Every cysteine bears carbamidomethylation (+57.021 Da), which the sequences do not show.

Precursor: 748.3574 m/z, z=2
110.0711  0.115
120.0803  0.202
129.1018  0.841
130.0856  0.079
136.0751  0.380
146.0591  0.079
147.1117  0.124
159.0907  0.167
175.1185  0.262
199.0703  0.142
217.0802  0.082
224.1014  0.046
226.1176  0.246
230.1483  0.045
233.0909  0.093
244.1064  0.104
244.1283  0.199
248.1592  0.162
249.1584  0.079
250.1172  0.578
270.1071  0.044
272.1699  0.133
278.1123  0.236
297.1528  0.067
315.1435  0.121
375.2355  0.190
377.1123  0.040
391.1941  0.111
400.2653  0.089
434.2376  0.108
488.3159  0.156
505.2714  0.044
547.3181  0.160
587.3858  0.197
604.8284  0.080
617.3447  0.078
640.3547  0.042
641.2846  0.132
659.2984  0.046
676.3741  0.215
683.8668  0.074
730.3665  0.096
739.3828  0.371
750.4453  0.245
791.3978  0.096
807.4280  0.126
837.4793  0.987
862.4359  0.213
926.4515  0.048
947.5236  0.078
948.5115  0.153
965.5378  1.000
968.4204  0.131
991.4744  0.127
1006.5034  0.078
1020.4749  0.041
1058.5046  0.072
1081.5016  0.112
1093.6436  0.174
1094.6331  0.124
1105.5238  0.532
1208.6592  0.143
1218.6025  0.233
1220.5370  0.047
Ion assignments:
175.1185  y1 +R
272.1699  y2 +P
400.2653  y3 +K
676.3741  y5 +FE
791.3978  y6 +D
862.4359  y7 +A
991.4744  y8 +E
1105.5238  y9 +N
1218.6025  y10 +I
278.1123  b2 +NY
391.1941  b3 +I
250.1172  a2
120.0803  imm(F)
136.0751  imm(Y)
Assignment: NYINEADFEKPR
How sure: very likely, 90%
PTMs: none; Molecular formula: C66H98N18O22; Calculated monoisotopic mass: 1494.7103 Da; Precursor error: -6.7 ppm; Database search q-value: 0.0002; Protein: Aes (MEDL_4518, A0A8S3Q3V0); Observed mass: 1494.700 Da; Stretches of unproven order: N1-Y2, F8-E9
Another precursor seems to contribute: ESADKQSYVLSIR/2 at m/z 748.39, with b2 217.0802, y3 375.2355, y4 488.3159, y5 587.3858, b6 659.2984, y6 750.4453, y7 837.4793, y8 965.5378, y10 1208.6592

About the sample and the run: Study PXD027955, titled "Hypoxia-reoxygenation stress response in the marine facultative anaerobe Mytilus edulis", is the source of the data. The biological source of the sample is Mytilus edulis. Experimental condition: material: digestive gland mitochondria; extract: phosphoprotein enrichment; treatment: hypoxia-reoxygenation (10 min anoxia, 15 min reoxygenation). Enzyme used for proteolysis: trypsin. Analysis was carried out on Q Exactive.